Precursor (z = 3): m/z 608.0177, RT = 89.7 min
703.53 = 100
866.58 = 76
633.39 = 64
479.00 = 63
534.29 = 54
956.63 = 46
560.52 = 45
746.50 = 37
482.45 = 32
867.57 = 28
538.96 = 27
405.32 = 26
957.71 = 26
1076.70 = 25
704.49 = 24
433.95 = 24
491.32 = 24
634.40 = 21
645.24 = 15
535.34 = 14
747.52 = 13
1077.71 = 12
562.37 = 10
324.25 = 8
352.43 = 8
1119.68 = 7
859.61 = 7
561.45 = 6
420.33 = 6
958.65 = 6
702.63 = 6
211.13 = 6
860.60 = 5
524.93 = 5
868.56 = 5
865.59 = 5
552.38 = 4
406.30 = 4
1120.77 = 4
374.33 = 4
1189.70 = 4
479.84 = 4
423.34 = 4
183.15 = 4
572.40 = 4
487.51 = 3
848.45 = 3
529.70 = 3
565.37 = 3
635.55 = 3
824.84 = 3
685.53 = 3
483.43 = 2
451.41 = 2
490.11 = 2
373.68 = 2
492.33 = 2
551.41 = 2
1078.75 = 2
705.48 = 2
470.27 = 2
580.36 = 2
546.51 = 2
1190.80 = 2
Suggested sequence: [iTRAQ8plex]-DAVIYPILVE[Dehydrated]FTR
P(correct): 0.55
Competing matches: [iTRAQ8plex]-DAVIYPILVEFT[Dehydrated]R (0.35)
Protein: Hypoxia up-regulated protein 1 (Hyou1, Q63617); Residues: 439-451; Precursor neutral mass: 1821.031 Da
Fragment matches (first sequence): y3 (423.34) | y4 (534.29) | y5 (633.39) | y6 (746.50) | y6^2 (373.68) | y7 (859.61) | y8 (956.63) | y8^2 (479.00) | y9 (1119.68) | y9^2 (560.52) | b1 (420.33) | b2 (491.32) | b4 (703.53) | b5 (866.58) | b5^2 (433.95) | b6^2 (482.45) | b7 (1076.70) | b7^2 (538.96) | b8 (1189.70) | b9^2 (645.24) | y3-H2O (405.32) | y9-H2O^2 (551.41) | b3-H2O (572.40) | b4-H2O (685.53) | b5-H2O (848.45) | a3 (562.37) | b2 M+1 (492.33) | y4 M+1 (535.34) | y5 M+1 (634.40) | b4 M+1 (704.49) | y6 M+1 (747.52) | b5 M+1 (867.57) | y8 M+1 (957.71) | b7 M+1 (1077.71) | y9 M+1 (1120.77) | b8 M+1 (1190.80)

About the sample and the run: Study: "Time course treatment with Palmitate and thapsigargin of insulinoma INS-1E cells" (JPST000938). The sample under study is from Rattus rattus. The sample: material: INS-1E insulinoma cells; strain: INS-1E. Digestion enzyme: trypsin. How were the spectra acquired? On LTQ Orbitrap Velos, using CID. Expect fragment mass errors of up to 0.5 m/z.